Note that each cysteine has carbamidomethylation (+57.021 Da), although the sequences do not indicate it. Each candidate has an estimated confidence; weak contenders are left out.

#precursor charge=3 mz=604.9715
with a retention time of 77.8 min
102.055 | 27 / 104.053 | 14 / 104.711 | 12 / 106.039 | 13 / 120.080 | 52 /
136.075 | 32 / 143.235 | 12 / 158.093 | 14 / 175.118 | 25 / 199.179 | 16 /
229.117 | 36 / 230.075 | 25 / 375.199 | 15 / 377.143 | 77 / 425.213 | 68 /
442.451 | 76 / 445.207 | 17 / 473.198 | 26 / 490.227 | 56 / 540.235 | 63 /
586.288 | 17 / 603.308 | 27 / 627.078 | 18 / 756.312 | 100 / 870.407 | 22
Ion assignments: y1 +R (175.118) | y3 +YS (425.213) | y4 +D (540.235) | y6 +SE (756.312) | b2 +ID (229.117) | b4 +NF (490.227) | b5 +L (603.308) | y1-NH3 (158.093) | b4-NH3 (473.198) | b5-NH3 (586.288) | DN internal (230.075) | NFL internal (375.199) | DNF internal (377.143) | Imm-E (102.055) | Imm-F (120.080) | Imm-Y (136.075)
Candidates, best first:
  IDNFLIVELSEDYSR (0.99)
Modified residues: none | Formula: C81H125N19O28 | Calculated monoisotopic mass: 1811.8941 Da | Mass error: -0.8 ppm | Matched intensity: 77% | Protein match: DHHA1 domain-containing protein (HMPREF9195_00914, A0AA87NMB9) | Protein positions: 216-230 | Neutral mass: 1811.893 Da | Residues the ladder does not order: I1-D2, N3-F4, I6-L9, S10-E11, Y13-S14

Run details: Experimental condition: material: cell pellet. The digesting enzyme was trypsin. Recorded on Q Exactive.